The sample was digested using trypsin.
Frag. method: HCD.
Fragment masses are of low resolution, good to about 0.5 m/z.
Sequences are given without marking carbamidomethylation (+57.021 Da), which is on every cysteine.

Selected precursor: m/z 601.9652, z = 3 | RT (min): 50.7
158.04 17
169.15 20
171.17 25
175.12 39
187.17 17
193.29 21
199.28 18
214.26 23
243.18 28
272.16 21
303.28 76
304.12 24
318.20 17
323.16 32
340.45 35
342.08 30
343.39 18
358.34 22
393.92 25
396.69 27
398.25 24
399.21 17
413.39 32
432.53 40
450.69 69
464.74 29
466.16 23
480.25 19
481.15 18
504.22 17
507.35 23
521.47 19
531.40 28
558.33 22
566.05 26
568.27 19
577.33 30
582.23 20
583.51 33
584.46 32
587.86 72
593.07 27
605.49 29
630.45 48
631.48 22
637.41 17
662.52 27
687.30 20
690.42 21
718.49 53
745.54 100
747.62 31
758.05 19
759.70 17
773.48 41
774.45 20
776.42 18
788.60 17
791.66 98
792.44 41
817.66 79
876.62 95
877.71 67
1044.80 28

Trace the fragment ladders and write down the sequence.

The neutral mass is 1802.874 Da for the 3+ precursor at m/z 601.9652.

Series: y; read from: C-terminus; start: water plus a proton (19.018):
y1 175.12: +156.10 = R
y2 303.28: +128.16 = K/Q
y3 432.53: +129.25 = E
y4 531.40: +98.87 = V
y5 630.45: +99.05 = V
y6 745.54: +115.09 = D
y7 876.62: +131.08 = M
Subtracting the last y ion from MH+: 927.26 = an unread stretch

b series read N-terminus first; origin at a proton (1.007):
b? 577.33: +576.32 = an unread stretch
b? 690.42: +113.09 = L/I
b? 791.66: +101.24 = T

The complement of y 876.62 lies 136.61 from b 791.66: H

That gives [576.32]LTHMDVVE(K/Q)R; these steps do not settle the rest. L = Leu or Ile.

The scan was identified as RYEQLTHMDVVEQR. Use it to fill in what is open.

576.32: RYEQ, 576.266 by calculation
The peptide's calculated mass is 1802.873 Da.

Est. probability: 99%
Fragment ions:
ion	m/z
y1	175.12
y2	303.28
y3	432.53
b7²⁺	464.74
y8²⁺	507.35
b8-H2O²⁺	521.47
y4	531.40
b4	577.33
b9²⁺	587.86
y5	630.45
y5 iso1	631.48
b10²⁺	637.41
b11²⁺	687.30
b5	690.42
y6	745.54
b6-H2O	773.48
b6-H2O iso1	774.45
b6	791.66
y7	876.62
y7 iso1	877.71